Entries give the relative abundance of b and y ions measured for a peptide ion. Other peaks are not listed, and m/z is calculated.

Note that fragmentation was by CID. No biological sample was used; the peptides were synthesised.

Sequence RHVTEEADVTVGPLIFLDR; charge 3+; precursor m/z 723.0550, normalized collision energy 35
[
- peak 290.146 40 "y2"
- peak 294.167 58 "b2"
- peak 312.167 36 "b5++"
- peak 332.195 11 "y5++"
- peak 376.688 49 "b6++"
- peak 393.236 49 "b3"
- peak 403.230 37 "y3"
- peak 412.206 37 "b7++"
- peak 437.263 147 "y7++"
- peak 465.774 61 "y8++"
- peak 469.720 126 "b8++"
- peak 494.283 53 "b4"
- peak 515.308 99 "y9++"
- peak 519.254 170 "b9++"
- peak 550.298 266 "y4"
- peak 565.832 58 "y10++"
- peak 569.778 385 "b10++"
- peak 615.366 111 "y11++"
- peak 619.312 281 "b11++"
- peak 623.326 94 "b5"
- peak 647.823 999 "b12++"
- peak 663.382 173 "y5"
- peak 672.880 117 "y12++"
- peak 696.349 275 "b13++"
- peak 708.398 639 "y13++"
- peak 752.369 45 "b6"
- peak 772.920 26 "y14++"
- peak 776.466 77 "y6"
- peak 809.433 363 "b15++"
- peak 837.441 52 "y15++"
- peak 873.519 506 "y7"
- peak 930.541 819 "y8"
- peak 937.499 149 "y17++"
- peak 938.433 114 "b8"
- peak 997.023 125 "b18++"
- peak 1006.028 40 "y18++"
- peak 1029.609 129 "y9"
- peak 1037.501 55 "b9"
- peak 1130.657 84 "y10"
- peak 1138.549 53 "b10"
- peak 1229.725 23 "y11"
- peak 1237.617 50 "b11"
- peak 1294.639 73 "b12"
- peak 1344.752 7 "y12"
- peak 1504.775 2 "b14"
- peak 1774.922 3 "y16"
]

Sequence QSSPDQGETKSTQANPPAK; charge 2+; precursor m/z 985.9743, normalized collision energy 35
[
- peak 315.203 99 "y3"
- peak 412.255 999 "y4"
- peak 457.241 7 "y9++"
- peak 515.210 77 "b5"
- peak 521.288 17 "y10++"
- peak 526.298 178 "y5"
- peak 529.741 11 "b10++"
- peak 597.336 173 "y6"
- peak 623.781 11 "b12++"
- peak 664.844 51 "y13++"
- peak 687.810 10 "b13++"
- peak 725.394 43 "y7"
- peak 728.873 862 "y14++"
- peak 780.350 13 "b15++"
- peak 786.387 37 "y15++"
- peak 826.442 264 "y8"
- peak 829.332 22 "b8"
- peak 834.913 229 "y16++"
- peak 913.474 859 "y9"
- peak 921.945 165 "y18++"
- peak 930.380 60 "b9"
- peak 1041.569 149 "y10"
- peak 1058.475 88 "b10"
- peak 1142.616 260 "y11"
- peak 1145.507 23 "b11"
- peak 1246.555 31 "b12"
- peak 1271.659 126 "y12"
- peak 1328.680 234 "y13"
- peak 1445.650 30 "b14"
- peak 1456.739 285 "y14"
- peak 1559.693 289 "b15"
- peak 1571.766 18 "y15"
- peak 1668.819 56 "y16"
]

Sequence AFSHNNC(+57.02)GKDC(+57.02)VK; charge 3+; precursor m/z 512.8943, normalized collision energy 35
[
- peak 147.113 5 "y1"
- peak 219.113 70 "b2"
- peak 246.181 5 "y2"
- peak 279.127 3 "b5++"
- peak 306.145 21 "b3"
- peak 336.148 18 "b6++"
- peak 353.681 18 "y6++"
- peak 406.212 73 "y3"
- peak 416.164 14 "b7++"
- peak 443.204 21 "b4"
- peak 521.239 61 "y4"
- peak 547.740 171 "y9++"
- peak 557.247 25 "b5"
- peak 566.235 71 "b10++"
- peak 616.269 315 "y10++"
- peak 646.251 28 "b11++"
- peak 649.334 25 "y5"
- peak 659.785 999 "y11++"
- peak 671.290 19 "b6"
- peak 695.785 142 "b12++"
- peak 706.355 36 "y6"
- peak 733.319 59 "y12++"
- peak 831.320 3 "b7"
- peak 866.386 6 "y7"
- peak 888.342 19 "b8"
- peak 980.429 7 "y8"
- peak 1016.437 3 "b9"
- peak 1094.472 16 "y9"
- peak 1131.464 3 "b10"
]

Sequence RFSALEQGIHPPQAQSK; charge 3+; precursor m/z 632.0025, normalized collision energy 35
[
- peak 196.108 1 "b3++"
- peak 217.124 14 "y4++"
- peak 234.145 49 "y2"
- peak 281.153 3 "y5++"
- peak 288.169 12 "b5++"
- peak 304.177 11 "b2"
- peak 329.680 27 "y6++"
- peak 352.690 33 "b6++"
- peak 362.203 14 "y3"
- peak 378.206 220 "y7++"
- peak 391.209 21 "b3"
- peak 433.241 30 "y4"
- peak 445.230 65 "b8++"
- peak 446.735 187 "y8++"
- peak 462.246 28 "b4"
- peak 501.772 40 "b9++"
- peak 503.277 44 "y9++"
- peak 531.788 54 "y10++"
- peak 561.299 146 "y5"
- peak 570.301 719 "b10++"
- peak 575.330 99 "b5"
- peak 618.828 66 "b11++"
- peak 658.352 107 "y6"
- peak 660.339 22 "y12++"
- peak 667.354 15 "b12++"
- peak 704.373 206 "b6"
- peak 731.383 123 "b13++"
- peak 752.399 28 "y14++"
- peak 755.405 999 "y7"
- peak 766.902 159 "b14++"
- peak 795.915 31 "y15++"
- peak 830.931 391 "b15++"
- peak 832.431 126 "b7"
- peak 869.450 55 "y16++"
- peak 874.447 169 "b16++"
- peak 889.453 186 "b8"
- peak 892.464 160 "y8"
- peak 1002.537 463 "b9"
- peak 1005.548 19 "y9"
- peak 1062.569 29 "y10"
- peak 1139.596 142 "b10"
- peak 1190.628 2 "y11"
- peak 1236.648 2 "b11"
- peak 1319.670 3 "y12"
]

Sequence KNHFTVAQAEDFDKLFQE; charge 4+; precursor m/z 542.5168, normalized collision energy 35
[
- peak 176.429 1 "b4+++"
- peak 210.112 1 "b5+++"
- peak 243.134 17 "b6+++"
- peak 243.145 17 "b2"
- peak 264.140 10 "b4++"
- peak 276.119 262 "y2"
- peak 309.500 16 "b8+++"
- peak 314.664 17 "b5++"
- peak 333.179 51 "b9+++"
- peak 364.198 44 "b6++"
- peak 380.204 16 "b3"
- peak 390.200 65 "y6++"
- peak 399.716 60 "b7++"
- peak 414.535 246 "b11+++"
- peak 423.187 167 "y3"
- peak 501.900 116 "b13+++"
- peak 521.248 179 "y8++"
- peak 527.273 49 "b4"
- peak 536.271 1 "y4"
- peak 563.786 363 "b10++"
- peak 582.293 228 "b15+++"
- peak 585.769 19 "y9++"
- peak 621.288 999 "y10++"
- peak 621.299 999 "b11++"
- peak 628.320 25 "b5"
- peak 642.307 19 "y16+++"
- peak 664.366 176 "y5"
- peak 680.322 24 "y17+++"
- peak 685.317 29 "y11++"
- peak 694.833 273 "b12++"
- peak 720.836 15 "y12++"
- peak 727.389 35 "b6"
- peak 752.347 252 "b13++"
- peak 770.370 14 "y13++"
- peak 779.393 313 "y6"
- peak 798.426 27 "b7"
- peak 816.394 537 "b14++"
- peak 820.894 6 "y14++"
- peak 872.936 823 "b15++"
- peak 894.428 56 "y15++"
- peak 926.462 76 "y7"
- peak 926.484 76 "b8"
- peak 946.471 120 "b16++"
- peak 962.957 1 "y16++"
- peak 997.521 5 "b9"
- peak 1010.500 1 "b17++"
- peak 1019.979 1 "y17++"
- peak 1041.489 79 "y8"
- peak 1126.564 1 "b10"
- peak 1241.568 1 "y10"
- peak 1241.591 1 "b11"
]

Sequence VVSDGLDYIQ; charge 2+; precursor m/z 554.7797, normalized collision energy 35
[
- peak 199.144 21 "b2"
- peak 260.160 116 "y2"
- peak 286.176 29 "b3"
- peak 401.203 26 "b4"
- peak 423.224 126 "y3"
- peak 458.225 22 "b5"
- peak 538.251 999 "y4"
- peak 571.309 794 "b6"
- peak 651.335 28 "y5"
- peak 686.336 180 "b7"
- peak 708.356 32 "y6"
- peak 823.383 51 "y7"
- peak 849.399 181 "b8"
- peak 910.415 78 "y8"
- peak 962.483 856 "b9"
- peak 1009.484 2 "y9"
]

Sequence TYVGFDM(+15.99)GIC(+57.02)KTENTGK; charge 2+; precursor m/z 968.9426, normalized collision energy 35
[
- peak 305.182 6 "y3"
- peak 364.187 10 "b3"
- peak 419.225 56 "y4"
- peak 421.208 7 "b4"
- peak 469.224 4 "y8++"
- peak 548.267 9 "y5"
- peak 554.277 1 "y10++"
- peak 568.277 10 "b5"
- peak 627.794 21 "y11++"
- peak 649.315 36 "y6"
- peak 683.304 30 "b6"
- peak 685.308 12 "y12++"
- peak 695.312 3 "b12++"
- peak 758.842 11 "y13++"
- peak 777.410 21 "y7"
- peak 787.353 100 "y14++"
- peak 830.339 11 "b7"
- peak 836.887 81 "y15++"
- peak 867.379 4 "b15++"
- peak 887.360 15 "b8"
- peak 937.441 999 "y8"
- peak 1000.444 30 "b9"
- peak 1050.525 12 "y9"
- peak 1107.546 36 "y10"
- peak 1160.475 5 "b10"
- peak 1254.582 83 "y11"
- peak 1288.570 19 "b11"
- peak 1369.609 31 "y12"
- peak 1389.618 8 "b12"
- peak 1516.677 14 "y13"
- peak 1518.660 23 "b13"
- peak 1573.698 23 "y14"
- peak 1632.703 9 "b14"
- peak 1672.767 2 "y15"
- peak 1733.751 5 "b15"
- peak 1790.772 4 "b16"
]

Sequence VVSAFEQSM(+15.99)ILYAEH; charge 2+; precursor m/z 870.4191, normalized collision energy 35
[
- peak 285.119 37 "y2"
- peak 286.176 20 "b3"
- peak 356.156 355 "y3"
- peak 357.213 71 "b4"
- peak 490.231 1 "y8++"
- peak 504.282 83 "b5"
- peak 519.220 999 "y4"
- peak 554.261 104 "y9++"
- peak 618.782 21 "y10++"
- peak 632.304 463 "y5"
- peak 633.324 196 "b6"
- peak 692.316 96 "y11++"
- peak 727.835 69 "y12++"
- peak 745.388 310 "y6"
- peak 761.383 152 "b7"
- peak 771.351 409 "y13++"
- peak 820.885 36 "y14++"
- peak 848.415 584 "b8"
- peak 892.423 215 "y7"
- peak 979.455 527 "y8"
- peak 995.450 122 "b9"
- peak 1107.514 343 "y9"
- peak 1108.534 406 "b10"
- peak 1221.618 595 "b11"
- peak 1236.557 474 "y10"
- peak 1383.625 223 "y11"
- peak 1384.682 464 "b12"
- peak 1454.662 62 "y12"
- peak 1455.719 77 "b13"
- peak 1541.694 84 "y13"
- peak 1584.761 61 "b14"
]